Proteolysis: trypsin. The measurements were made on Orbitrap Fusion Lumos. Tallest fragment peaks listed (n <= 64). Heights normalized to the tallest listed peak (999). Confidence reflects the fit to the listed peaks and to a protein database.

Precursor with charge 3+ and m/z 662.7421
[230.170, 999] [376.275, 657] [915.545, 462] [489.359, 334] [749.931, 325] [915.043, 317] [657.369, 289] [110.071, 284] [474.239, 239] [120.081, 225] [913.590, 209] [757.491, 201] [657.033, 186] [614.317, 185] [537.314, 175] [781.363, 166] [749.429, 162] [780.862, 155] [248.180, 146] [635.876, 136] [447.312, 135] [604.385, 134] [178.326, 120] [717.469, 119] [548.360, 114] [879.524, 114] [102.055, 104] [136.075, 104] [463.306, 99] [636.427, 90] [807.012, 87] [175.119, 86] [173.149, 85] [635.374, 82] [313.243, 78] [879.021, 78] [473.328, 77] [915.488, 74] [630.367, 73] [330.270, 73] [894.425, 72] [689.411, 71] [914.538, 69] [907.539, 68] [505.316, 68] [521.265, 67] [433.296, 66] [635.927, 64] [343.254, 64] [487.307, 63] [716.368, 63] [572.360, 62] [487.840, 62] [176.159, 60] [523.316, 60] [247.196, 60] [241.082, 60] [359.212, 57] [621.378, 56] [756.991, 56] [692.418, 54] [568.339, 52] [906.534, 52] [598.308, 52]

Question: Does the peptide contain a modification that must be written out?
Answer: Yes, it carries a TMT 6/10/11-plex tag on the N-terminus, deamidation on Q4, a TMT 6/10/11-plex tag on K5 and a TMT 6/10/11-plex tag on K11.

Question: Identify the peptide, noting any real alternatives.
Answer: [+229.1629]-EDLQ[+0.9840]K[+229.1629]PVLDLK[+229.1629]
Confidence: 98%

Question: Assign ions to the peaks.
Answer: 376.28 (y1) | 489.36 (y2) | 604.39 (y3) | 717.47 (y4) | 913.59 (y6) | 635.93 (y7^2+) | 756.99 (y9^2+) | 359.21 (b1) | 474.24 (b2) | 716.37 (b4) | 537.31 (b5^2+) | 635.37 (b7^2+) | 749.43 (b9^2+) | 102.06 (immonium E) | 230.17 (tag ion) | 636.43 (y7^2+ 13C)